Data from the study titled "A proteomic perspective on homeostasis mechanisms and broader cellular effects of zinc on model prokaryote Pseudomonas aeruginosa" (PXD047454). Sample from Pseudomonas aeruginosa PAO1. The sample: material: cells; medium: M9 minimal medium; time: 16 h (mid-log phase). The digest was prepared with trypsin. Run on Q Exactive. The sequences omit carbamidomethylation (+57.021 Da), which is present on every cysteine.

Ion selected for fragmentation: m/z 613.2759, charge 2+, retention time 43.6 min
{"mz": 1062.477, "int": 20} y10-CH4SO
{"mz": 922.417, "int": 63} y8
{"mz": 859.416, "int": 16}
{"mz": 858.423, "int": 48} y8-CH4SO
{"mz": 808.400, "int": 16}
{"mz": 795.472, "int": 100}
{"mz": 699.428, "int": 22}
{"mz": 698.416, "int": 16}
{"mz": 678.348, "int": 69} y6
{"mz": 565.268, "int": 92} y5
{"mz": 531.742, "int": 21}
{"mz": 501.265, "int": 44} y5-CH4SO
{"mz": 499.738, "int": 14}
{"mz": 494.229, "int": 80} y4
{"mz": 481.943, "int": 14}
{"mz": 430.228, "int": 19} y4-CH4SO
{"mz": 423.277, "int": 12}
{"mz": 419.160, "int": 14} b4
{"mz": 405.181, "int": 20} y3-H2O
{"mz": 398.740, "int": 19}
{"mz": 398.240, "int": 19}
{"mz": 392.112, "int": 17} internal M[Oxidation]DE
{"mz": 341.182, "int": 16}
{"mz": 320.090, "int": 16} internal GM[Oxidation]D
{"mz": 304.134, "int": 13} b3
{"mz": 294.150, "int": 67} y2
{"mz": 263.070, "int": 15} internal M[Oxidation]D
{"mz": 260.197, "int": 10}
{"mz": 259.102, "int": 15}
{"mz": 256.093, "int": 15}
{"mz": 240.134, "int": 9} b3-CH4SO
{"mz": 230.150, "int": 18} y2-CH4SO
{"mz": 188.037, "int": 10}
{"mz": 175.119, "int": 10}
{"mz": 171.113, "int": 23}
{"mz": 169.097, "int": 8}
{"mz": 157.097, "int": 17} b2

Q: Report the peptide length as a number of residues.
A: A total of 11 residues.

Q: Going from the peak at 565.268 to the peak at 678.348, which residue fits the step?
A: The gap comes to 113.080. The residue that fits is leucine or isoleucine (L/I), residue mass 113.084.

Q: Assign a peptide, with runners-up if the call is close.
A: VGM[Oxidation]DELAAEM[Oxidation]K (confident, 99%)

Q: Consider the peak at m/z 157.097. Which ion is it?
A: The annotation at m/z 157.097 is b2, which stands for the first 2 residues (VG), charge 1+.